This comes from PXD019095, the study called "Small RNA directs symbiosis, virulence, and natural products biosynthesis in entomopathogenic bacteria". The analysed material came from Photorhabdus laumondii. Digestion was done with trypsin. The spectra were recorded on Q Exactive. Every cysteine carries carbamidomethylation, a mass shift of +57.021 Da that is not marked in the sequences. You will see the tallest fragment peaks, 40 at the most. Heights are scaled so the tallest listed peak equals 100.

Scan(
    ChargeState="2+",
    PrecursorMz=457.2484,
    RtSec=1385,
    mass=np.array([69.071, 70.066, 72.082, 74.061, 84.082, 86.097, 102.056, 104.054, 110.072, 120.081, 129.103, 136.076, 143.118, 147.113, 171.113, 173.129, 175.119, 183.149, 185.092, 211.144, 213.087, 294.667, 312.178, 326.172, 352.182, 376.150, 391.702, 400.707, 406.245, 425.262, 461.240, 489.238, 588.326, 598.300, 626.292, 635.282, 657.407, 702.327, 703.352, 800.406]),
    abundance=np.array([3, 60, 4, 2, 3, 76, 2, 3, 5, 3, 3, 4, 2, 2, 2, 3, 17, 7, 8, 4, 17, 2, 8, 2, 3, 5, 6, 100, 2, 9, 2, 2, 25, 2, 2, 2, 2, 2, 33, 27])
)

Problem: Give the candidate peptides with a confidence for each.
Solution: IPDYLHR
Confidence: 0.99

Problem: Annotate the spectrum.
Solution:
imm(P): 70.066
imm(L/I): 86.097
imm(H): 110.072
imm(Y): 136.076
y1: 175.119
a2: 183.149
int. PD-CO: 185.092
b2: 211.144
int. PD: 213.087
y4 2+: 294.667
y2: 312.178
b3: 326.172
y5 2+: 352.182
int. PDY: 376.150
y6-H2O 2+: 391.702
y6 2+: 400.707
y3: 425.262
a4: 461.240
b4: 489.238
y4: 588.326
int. PDYLH: 626.292
y5: 703.352
y6: 800.406

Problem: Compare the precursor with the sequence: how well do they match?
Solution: Calculated m/z: 457.2482; error: +0.5 ppm.

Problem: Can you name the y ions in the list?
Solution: y1, y2, y3, y4, y5 and y6.

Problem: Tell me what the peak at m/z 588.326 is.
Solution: mz=588.326; ion=y4; description=the last 4 residues (YLHR), charge 1+

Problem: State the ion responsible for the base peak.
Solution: The peak at m/z 400.707 is y6 2+: the last 6 residues (PDYLHR), charge 2+.